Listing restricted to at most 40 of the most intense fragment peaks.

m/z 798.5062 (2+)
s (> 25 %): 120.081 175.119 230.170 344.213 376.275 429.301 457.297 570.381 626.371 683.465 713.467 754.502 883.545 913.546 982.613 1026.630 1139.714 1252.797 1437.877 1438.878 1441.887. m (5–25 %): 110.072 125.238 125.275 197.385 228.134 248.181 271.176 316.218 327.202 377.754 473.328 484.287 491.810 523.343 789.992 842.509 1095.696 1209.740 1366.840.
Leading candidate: [TMT6plex]-NLLLAEVLNVIR
Probability correct: 99%
Other possibilities: n/a
Molecular formula: C70[13C]4H131N18[15N]O19 | Share of listed intensity explained: 70% | Observed mass: 1594.998 Da
Explained peaks:
  175.119 y_1
  713.467 y_6
  842.509 y_7
  913.546 y_8
  1026.630 y_9
  1139.714 y_10
  1252.797 y_11
  344.213 b_1
  457.297 b_2
  570.381 b_3
  683.465 b_4
  754.502 b_5
  883.545 b_6
  982.613 b_7
  1095.696 b_8
  1209.740 b_9
  271.176 y_2-NH3
  484.287 y_4-NH3
  316.218 a_1
  429.301 a_2
  789.992 p-NH3++
  228.134 int LN
  327.202 int VLN
  230.170 cleaved tag

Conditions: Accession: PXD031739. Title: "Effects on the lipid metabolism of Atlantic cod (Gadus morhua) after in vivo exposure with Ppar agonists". The specimen is from Gadus morhua. Protease: trypsin. Which instrument and fragmentation? Q Exactive and HCD.